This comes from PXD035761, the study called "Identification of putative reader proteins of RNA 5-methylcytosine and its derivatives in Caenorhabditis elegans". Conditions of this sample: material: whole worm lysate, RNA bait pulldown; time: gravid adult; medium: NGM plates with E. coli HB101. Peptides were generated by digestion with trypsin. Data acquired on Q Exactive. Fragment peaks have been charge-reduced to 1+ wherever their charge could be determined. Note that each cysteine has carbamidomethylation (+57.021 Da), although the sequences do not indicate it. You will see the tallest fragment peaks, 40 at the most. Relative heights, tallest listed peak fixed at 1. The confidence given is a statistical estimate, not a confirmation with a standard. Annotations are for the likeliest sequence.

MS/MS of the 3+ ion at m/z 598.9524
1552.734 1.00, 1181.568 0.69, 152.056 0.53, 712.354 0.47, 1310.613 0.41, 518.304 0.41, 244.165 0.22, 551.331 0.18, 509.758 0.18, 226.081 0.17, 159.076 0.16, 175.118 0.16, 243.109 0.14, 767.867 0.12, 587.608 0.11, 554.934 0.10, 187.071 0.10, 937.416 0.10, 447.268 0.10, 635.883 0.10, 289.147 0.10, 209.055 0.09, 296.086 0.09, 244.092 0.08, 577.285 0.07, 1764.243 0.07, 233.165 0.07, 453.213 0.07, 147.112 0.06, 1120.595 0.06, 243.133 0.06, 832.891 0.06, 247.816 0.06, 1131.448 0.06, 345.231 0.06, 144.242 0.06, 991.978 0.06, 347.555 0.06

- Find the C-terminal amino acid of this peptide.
  Arginine, i.e. R.

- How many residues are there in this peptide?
  Residues: 14.

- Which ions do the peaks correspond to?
  y1 at 175.118 | b2-NH3 at 226.081 | b2 at 243.109 | int EL at 243.133 | y4(2+) at 289.147 | y7(2+) at 453.213 | y8(2+) at 509.758 | y4 at 577.285 | y11(2+) at 712.354 | y12-H2O(2+) at 767.867 | y9 at 1181.568 | y10 at 1310.613 | y12 at 1552.734

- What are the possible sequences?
  NQELEYIVNDMRDR 99%

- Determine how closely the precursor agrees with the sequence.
  The theoretical value, m/z 598.9528, yields a relative error of -0.7 ppm.

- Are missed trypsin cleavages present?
  Yes, 1; the enzyme did not cut after R12.

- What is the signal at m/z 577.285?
  At m/z 577.285 the ion is y4, which denotes the last 4 residues (MRDR), charge 1+.